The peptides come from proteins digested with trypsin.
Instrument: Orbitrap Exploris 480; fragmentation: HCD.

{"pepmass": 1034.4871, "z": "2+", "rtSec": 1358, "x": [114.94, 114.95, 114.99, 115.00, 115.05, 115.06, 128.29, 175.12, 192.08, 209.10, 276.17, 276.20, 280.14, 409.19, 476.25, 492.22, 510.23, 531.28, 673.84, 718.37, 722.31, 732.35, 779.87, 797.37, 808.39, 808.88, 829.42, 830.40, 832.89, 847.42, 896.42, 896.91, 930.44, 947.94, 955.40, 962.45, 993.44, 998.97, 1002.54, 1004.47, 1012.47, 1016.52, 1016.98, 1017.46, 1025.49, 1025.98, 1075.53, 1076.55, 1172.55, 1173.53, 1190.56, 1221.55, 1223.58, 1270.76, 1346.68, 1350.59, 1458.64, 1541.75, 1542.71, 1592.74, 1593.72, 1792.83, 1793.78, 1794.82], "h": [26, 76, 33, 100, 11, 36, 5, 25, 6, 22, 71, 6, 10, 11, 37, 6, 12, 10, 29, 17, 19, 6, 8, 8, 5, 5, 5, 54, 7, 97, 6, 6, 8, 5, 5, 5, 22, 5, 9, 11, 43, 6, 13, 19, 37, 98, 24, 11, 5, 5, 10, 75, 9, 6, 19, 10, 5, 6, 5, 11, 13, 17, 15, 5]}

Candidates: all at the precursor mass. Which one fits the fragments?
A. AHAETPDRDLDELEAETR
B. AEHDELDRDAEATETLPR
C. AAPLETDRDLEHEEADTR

(A)

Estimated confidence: confident
Matched peaks: 175.12 is y1 | 209.10 is b2 | 276.17 is y2 | 280.14 is b3 | 409.19 is b4 | 476.25 is y4 | 492.22 is b5-H2O | 510.23 is b5 | 673.84 is y11(2+) | 718.37 is y6 | 722.31 is b7 | 732.35 is b13(2+) | 779.87 is y13(2+) | 829.42 is y7-H2O | 830.40 is y14(2+) | 847.42 is y7 | 896.91 is b16(2+) | 930.44 is y16(2+) | 962.45 is y8 | 993.44 is b9 | 998.97 is y17(2+) | 1025.49 is prec-H2O(2+) | 1025.98 is prec-NH3(2+) | 1075.53 is y9 | 1172.55 is y10-H2O | 1173.53 is y10-NH3 | 1190.56 is y10 | 1221.55 is b11 | 1346.68 is y11 | 1350.59 is b12 | 1592.74 is b14 | 1792.83 is b16